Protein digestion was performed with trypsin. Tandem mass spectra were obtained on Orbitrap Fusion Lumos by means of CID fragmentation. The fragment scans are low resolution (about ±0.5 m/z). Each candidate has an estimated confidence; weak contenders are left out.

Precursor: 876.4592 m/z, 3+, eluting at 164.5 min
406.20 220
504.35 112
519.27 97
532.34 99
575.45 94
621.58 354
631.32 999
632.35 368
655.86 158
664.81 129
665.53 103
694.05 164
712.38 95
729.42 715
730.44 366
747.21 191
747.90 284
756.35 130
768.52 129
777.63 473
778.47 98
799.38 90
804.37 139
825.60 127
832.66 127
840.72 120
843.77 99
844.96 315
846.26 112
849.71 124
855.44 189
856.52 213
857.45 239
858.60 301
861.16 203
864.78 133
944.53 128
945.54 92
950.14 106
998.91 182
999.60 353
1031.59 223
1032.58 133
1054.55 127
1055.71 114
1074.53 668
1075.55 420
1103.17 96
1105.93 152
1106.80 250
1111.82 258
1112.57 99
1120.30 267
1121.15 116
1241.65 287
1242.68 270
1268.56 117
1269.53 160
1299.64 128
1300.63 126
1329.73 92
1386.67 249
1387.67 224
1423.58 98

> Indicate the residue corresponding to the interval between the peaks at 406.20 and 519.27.
Gap: 113.07 | Match: leucine or isoleucine (L/I) | Residue mass: 113.08

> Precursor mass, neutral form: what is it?
With 1.00728 as the proton mass, (m/z − 1.00728) × 3 = 2626.356 Da.

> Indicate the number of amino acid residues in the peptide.
Its length is 24 residues.

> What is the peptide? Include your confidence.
{"[TMT6plex]-SQSVPGAW[Dioxidation]PGASPLSSQPLLGSSR": 0.90}

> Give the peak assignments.
406.20 -> y4; 504.35 -> a3; 519.27 -> y5; 532.34 -> b3; 621.58 -> y12^2; 631.32 -> b4; 632.35 -> y6; 664.81 -> y13^2; 694.05 -> b12^2; 712.38 -> y7-17; 729.42 -> y7; 730.44 -> y7 13C; 777.63 -> y16^2; 799.38 -> b14^2; 856.52 -> b7; 857.45 -> y8; 944.53 -> y9; 945.54 -> y9 13C; 950.14 -> b17^2; 998.91 -> y20^2 or b18^2; 1031.59 -> y10; 1032.58 -> y10 13C; 1074.53 -> b8; 1075.55 -> b8 13C; 1111.82 -> b20^2; 1241.65 -> y12; 1242.68 -> y12 13C; 1299.64 -> b11; 1300.63 -> b11 13C; 1386.67 -> b12; 1387.67 -> b12 13C

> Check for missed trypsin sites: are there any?
No, none.

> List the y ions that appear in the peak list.
y4, y5, y6, y7, y8, y9, y10, y12, y13 and y16.

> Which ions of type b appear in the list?
b3, b4, b7, b8, b11, b12, b14, b17 and b20.

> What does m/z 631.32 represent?
For m/z 631.32, the assignment is b4: the first 4 residues (SQSV), charge 1+.